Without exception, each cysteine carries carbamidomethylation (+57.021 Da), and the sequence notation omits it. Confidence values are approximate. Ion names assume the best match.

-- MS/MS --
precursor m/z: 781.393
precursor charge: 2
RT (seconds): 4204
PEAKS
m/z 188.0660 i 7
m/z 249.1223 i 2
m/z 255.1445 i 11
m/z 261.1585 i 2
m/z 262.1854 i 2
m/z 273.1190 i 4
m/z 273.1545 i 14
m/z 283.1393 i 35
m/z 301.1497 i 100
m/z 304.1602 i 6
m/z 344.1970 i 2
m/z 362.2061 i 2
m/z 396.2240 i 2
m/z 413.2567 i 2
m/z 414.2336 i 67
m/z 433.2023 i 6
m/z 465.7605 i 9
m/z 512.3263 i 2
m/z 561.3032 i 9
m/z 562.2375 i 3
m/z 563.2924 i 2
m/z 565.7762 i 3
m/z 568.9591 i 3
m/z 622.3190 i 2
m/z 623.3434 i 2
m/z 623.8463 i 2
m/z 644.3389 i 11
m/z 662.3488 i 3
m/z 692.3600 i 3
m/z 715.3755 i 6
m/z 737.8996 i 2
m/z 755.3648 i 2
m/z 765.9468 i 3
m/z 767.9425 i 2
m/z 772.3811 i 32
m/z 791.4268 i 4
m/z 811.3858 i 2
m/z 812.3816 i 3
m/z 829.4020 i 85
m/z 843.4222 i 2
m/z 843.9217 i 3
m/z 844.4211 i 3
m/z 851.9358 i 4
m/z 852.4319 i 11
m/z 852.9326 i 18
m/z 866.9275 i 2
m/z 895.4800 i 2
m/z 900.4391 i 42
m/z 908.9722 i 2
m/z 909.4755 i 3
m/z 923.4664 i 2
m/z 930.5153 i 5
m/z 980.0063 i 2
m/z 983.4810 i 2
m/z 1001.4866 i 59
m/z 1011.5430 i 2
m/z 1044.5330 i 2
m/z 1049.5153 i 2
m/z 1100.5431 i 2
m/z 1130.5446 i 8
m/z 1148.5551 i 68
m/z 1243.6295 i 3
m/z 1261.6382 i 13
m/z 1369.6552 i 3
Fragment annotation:
  188.0660 b2
  249.1223 int FT
  261.1585 int LF
  273.1545 a3
  283.1393 b3-H2O
  301.1497 b3
  304.1602 y2
  344.1970 int LFT-H2O
  362.2061 int LFT
  396.2240 b4-H2O
  414.2336 b4
  433.2023 y3
  561.3032 b5
  565.7762 y10-H2O²⁺
  622.3190 y11-H2O²⁺
  644.3389 b6-H2O
  662.3488 b6
  715.3755 b7-H2O
  772.3811 y6
  811.3858 y7-H2O
  812.3816 y7-NH3
  829.4020 y7
  900.4391 y8
  983.4810 y9-H2O
  1001.4866 y9
  1130.5446 y10-H2O
  1148.5551 y10
  1243.6295 y11-H2O
  1261.6382 y11
  1369.6552 b13-H2O
Peptide: [Carbamyl]-GSLLFTAGPLEEER
Match confidence: high, 99%
Competing matches: none
Mods: carbamylation on the N-terminus
From protein: Biliverdin reductase A (BLVRA, P53004)
Protein positions: 148-161
Measured neutral mass: 1560.771 Da

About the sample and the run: Sample from Homo sapiens. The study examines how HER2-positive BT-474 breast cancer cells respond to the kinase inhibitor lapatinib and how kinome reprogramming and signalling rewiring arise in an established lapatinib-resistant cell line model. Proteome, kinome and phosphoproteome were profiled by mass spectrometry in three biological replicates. Sample conditions: strain: BT-474; material: cultured breast cancer cells; extract: full proteome, hydrophilic strong anion exchange fractionation; fraction: 14. Proteins were cut into peptides with trypsin. Note that fragmentation was by HCD.